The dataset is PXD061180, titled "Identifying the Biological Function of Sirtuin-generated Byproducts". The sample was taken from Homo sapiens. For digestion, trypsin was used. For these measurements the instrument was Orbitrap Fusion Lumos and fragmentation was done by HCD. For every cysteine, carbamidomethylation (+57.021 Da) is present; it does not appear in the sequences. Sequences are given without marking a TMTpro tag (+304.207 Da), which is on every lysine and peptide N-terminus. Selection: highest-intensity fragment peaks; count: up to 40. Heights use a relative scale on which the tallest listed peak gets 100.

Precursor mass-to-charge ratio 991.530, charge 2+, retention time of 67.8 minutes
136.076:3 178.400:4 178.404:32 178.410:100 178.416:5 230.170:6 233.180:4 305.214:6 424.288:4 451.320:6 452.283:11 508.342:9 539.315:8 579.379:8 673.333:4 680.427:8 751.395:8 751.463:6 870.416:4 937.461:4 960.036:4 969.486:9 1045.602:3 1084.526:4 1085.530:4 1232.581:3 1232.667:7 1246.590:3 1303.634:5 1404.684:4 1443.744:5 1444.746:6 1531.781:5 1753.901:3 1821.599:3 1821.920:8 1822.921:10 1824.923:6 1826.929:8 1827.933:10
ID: FSPDGEFFATAGK
Certainty: secure, 99%
Calculated mass: 1981.0442 Da | Cleavages seen: 10 of 12 | Protein match: DmX-like protein 1 (DMXL1, Q9Y485) | Protein positions: 176-188 | Protein's organism: Homo sapiens | Observed mass: 1981.045 Da | Order not shown by the fragments: P3-D4, G5-E6
Annotated peaks: 451.320 y1, 508.342 y2, 579.379 y3, 680.427 y4, 751.463 y5, 1045.602 y7, 1443.744 y11, 452.283 b1, 539.315 b2, 751.395 b4, 937.461 b6, 1084.526 b7, 424.288 a1, 305.214 tag ion, 1085.530 b7 iso1, 1444.746 y11 iso1